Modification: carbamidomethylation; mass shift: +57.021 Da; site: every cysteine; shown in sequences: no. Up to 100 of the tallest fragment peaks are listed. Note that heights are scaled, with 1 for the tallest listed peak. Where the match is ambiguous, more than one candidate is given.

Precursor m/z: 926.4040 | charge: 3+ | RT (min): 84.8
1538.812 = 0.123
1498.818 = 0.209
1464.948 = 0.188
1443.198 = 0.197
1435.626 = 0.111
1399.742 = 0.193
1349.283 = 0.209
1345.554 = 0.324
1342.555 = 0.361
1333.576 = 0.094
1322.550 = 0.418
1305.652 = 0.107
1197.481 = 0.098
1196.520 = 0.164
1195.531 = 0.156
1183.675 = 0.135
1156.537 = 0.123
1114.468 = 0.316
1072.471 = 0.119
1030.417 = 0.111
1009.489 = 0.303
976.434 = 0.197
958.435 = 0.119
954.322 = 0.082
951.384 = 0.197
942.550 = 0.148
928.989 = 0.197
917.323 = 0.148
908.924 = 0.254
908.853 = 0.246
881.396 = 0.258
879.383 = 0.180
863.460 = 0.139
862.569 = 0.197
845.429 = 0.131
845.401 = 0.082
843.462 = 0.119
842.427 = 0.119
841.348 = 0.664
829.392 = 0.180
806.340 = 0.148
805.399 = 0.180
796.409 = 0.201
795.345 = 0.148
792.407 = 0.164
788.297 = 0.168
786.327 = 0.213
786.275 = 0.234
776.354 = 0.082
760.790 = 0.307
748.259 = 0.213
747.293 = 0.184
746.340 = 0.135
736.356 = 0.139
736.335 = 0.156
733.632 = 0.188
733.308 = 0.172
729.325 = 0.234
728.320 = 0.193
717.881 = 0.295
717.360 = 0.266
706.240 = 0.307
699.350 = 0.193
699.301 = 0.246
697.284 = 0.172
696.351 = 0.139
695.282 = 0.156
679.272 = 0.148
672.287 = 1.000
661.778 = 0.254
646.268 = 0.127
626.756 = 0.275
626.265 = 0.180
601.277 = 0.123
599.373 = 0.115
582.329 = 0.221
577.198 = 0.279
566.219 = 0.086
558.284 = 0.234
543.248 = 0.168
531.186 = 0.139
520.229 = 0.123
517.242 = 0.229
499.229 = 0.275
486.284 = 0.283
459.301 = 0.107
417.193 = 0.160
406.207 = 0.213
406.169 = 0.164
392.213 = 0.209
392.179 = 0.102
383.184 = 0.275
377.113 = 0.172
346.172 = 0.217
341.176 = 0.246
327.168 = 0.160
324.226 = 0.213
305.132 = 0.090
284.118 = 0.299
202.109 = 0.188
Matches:
1. SAAGFTCLCPEGALPMSWGSCENFK, probability 90%
Modifications: only the fixed ones | Calculated monoisotopic mass: 2776.1754 Da | Error: +5.3 ppm | Backbone bonds with an ion: 7 of 24 | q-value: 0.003 | From protein: Low-density lipoprotein receptor-related protein 2 isoform X1 (si:dkey-88l16.3, A0A9R0A8Y0) | Protein positions: 530-554 | Precursor neutral mass: 2776.190 Da
Matched peaks: b6-H2O (517.242), b7 (695.282), y5 (697.284), y12^2 (728.320), y7 (841.348), y9 (1114.468), b13 (1322.550), y11 (1342.555), y24^2 (1345.554), b14 (1435.626)

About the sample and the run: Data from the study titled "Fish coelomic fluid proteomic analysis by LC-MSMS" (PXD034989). Protease for the digest: trypsin. Acquisition was done on timsTOF Pro.